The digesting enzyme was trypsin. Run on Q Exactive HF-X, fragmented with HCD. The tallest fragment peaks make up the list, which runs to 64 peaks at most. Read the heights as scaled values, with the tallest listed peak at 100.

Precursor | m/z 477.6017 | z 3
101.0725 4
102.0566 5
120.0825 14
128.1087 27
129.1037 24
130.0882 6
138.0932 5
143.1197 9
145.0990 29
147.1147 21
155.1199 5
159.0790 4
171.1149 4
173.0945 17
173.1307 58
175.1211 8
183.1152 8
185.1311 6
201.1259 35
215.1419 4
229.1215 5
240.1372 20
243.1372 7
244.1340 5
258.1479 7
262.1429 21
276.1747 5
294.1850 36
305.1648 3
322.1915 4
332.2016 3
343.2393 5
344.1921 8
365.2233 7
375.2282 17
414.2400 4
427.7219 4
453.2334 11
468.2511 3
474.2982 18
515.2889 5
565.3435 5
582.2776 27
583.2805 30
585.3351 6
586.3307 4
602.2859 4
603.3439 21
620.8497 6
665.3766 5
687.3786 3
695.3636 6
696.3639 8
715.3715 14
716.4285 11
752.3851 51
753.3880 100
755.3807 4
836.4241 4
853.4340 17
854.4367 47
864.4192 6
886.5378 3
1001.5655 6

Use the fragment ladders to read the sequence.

Precursor m/z 477.6017, charge 3+, neutral mass 1429.783 Da.

The y ions, taken from the C-terminus, build up from water plus a proton (19.018):
y1 147.1147: +128.0969 = K
y2 262.1429: +115.0282 = D
y3 375.2282: +113.0853 = L/I
y4 474.2982: +99.0700 = V
y5 603.3439: +129.0457 = E
y6 716.4285: +113.0846 = L/I
y8 886.5378: +170.1093 = a gap that fits A + V, or G + L/I (order open)
y9 1001.5655: +115.0277 = D
Taking the last y ion from MH+ leaves 429.23 = a gap, not read here

Starting from a proton (1.007), the b series reads from the N-terminus:
b2 173.0945: +172.0872 = a gap that fits A + T (order open)
b? 602.2859: +429.1914 = a gap, not read here
b? 715.3715: +113.0856 = L/I

Given the precursor mass, the b ion at 173.0945 and the y ion at 1001.5655 break bonds that are 257.14 apart: a gap that fits E + K, or R + T (order open)
Given the precursor mass, the b ion at 602.2859 and the y ion at 886.5378 break bonds that are 57.03 apart: G

From these steps alone: [172.0872][257.14]DGLLEVLDK. L stands for leucine or isoleucine, which have the same mass.

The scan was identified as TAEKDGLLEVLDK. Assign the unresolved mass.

172.0872 = TA (calculated 172.085)
257.14 = EK (calculated 257.138)
Total: 1429.766 Da calculated, 1429.783 Da from the precursor.

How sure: high
Annotated peaks: 147.1147 [y1]; 262.1429 [y2]; 375.2282 [y3]; 474.2982 [y4]; 603.3439 [y5]; 716.4285 [y6]; 886.5378 [y8]; 1001.5655 [y9]; 665.3766 [y12^2]; 173.0945 [b2]; 602.2859 [b6]; 715.3715 [b7]; 585.3351 [b11^2]; 129.1037 [y1-H2O]; 130.0882 [y1-NH3]; 244.1340 [y2-H2O]; 620.8497 [y11-H2O^2]; 145.0990 [a2]; 687.3786 [a7]; 414.2400 [int. KDGL]; 102.0566 [immonium E]